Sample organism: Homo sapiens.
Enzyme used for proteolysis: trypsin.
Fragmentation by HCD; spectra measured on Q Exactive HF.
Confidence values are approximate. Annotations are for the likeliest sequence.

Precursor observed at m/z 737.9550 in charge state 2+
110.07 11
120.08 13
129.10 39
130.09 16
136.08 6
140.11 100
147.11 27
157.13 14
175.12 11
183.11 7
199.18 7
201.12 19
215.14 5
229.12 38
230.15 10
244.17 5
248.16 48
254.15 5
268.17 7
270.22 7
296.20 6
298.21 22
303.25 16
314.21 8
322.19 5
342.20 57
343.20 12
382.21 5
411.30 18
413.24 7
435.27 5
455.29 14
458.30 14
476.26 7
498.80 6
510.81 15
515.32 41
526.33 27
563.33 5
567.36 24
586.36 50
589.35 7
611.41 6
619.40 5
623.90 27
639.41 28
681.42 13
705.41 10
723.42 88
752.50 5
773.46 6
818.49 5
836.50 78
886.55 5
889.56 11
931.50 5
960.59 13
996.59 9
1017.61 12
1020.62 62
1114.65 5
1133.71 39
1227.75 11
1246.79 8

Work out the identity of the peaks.
110.07  immonium H
129.10  y1-H2O
130.09  y1-NH3
147.11  y1
201.12  a2
215.14  int. IT
229.12  b2
230.15  y2-H2O
248.16  y2
268.17  int. GPI
270.22  int. LK[Propionyl]-CO
298.21  int. LK[Propionyl]
314.21  a3
322.19  int. IHA
342.20  b3
411.30  int. ILK[Propionyl]
435.27  int. K[Propionyl]IH
455.29  b4
458.30  y4
510.81  y9²⁺
515.32  y5
526.33  int. DILK[Propionyl]
567.36  y10²⁺
586.36  y6
611.41  a5
623.90  y11²⁺
639.41  b5
681.42  y12²⁺
705.41  y7-H2O
723.42  y7
752.50  b6
818.49  y8-H2O
836.50  y8
889.56  b7
960.59  b8
1017.61  b9
1020.62  y9
1133.71  y10
1227.75  b11
1246.79  y11

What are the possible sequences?
LDILK[Propionyl]IHAGPITK (fairly confident, 90%)